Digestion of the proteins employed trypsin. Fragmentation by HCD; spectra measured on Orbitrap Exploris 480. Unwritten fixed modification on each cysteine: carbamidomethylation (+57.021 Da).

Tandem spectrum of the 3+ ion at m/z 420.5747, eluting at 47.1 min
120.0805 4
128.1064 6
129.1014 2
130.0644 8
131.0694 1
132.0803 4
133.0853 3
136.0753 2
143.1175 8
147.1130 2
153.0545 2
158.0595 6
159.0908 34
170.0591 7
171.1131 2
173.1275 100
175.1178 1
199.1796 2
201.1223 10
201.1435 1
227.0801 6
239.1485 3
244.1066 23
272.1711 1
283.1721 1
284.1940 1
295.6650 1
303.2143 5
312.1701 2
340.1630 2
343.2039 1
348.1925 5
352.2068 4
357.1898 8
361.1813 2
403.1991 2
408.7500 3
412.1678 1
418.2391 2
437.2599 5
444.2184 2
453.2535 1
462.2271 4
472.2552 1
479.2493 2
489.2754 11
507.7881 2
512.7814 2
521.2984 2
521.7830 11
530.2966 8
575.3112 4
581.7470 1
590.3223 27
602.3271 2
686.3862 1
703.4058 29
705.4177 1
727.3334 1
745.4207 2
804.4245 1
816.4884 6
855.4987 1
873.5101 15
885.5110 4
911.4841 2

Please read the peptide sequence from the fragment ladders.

Precursor (3+) at m/z 420.5747: neutral mass 1258.702 Da.

y series (read from the C-terminus; start 19.018, water plus a proton):
y1 147.1130: +128.0952 = K
y2 303.2143: +156.1013 = R
y3 418.2391: +115.0248 = D
y4 489.2754: +71.0363 = A
y5 590.3223: +101.0469 = T
y6 703.4058: +113.0835 = L/I
y7 816.4884: +113.0826 = L/I
y8 873.5101: +57.0217 = G
What remains between the final y ion and the whole peptide (MH+)? 386.20 = an unread stretch

b ladder, read from the N-terminal end, beginning with a proton (1.007):
b2 201.1223: +200.1150 = a gap that fits L/I + S, or T + V (order open)
b4 444.2184: +243.0961 = a gap that fits D + Q, or E + N, or G + W (order open)

Joining the ladders at b 201.1223 and y 873.5101: 186.08 = W

Partial sequence: [gap 200.1150]WGLLTADRK. Any L could be I.

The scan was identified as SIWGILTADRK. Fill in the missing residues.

SI weighs 200.116, for the gap of 200.1150.
The peptide's calculated mass is 1258.703 Da.

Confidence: confident
Ions assigned: {"173.1275": "a2", "159.0908": "immonium W", "703.4058": "y6", "590.3223": "y5", "244.1066": "internal WG", "873.5101": "y8", "489.2754": "y4", "521.7830": "y9-17^2", "201.1223": "b2", "530.2966": "y9^2", "143.1175": "internal GI-28", "357.1898": "internal IWG", "816.4884": "y7", "303.2143": "y2", "437.2599": "y8^2", "352.2068": "y6^2", "408.7500": "y7^2", "129.1014": "y1-18", "444.2184": "b4", "418.2391": "y3", "171.1131": "internal GI", "521.2984": "y9-18^2", "147.1130": "y1", "855.4987": "y8-18", "343.2039": "y6-18^2", "295.6650": "y5^2", "686.3862": "y6-17", "284.1940": "internal GIL"}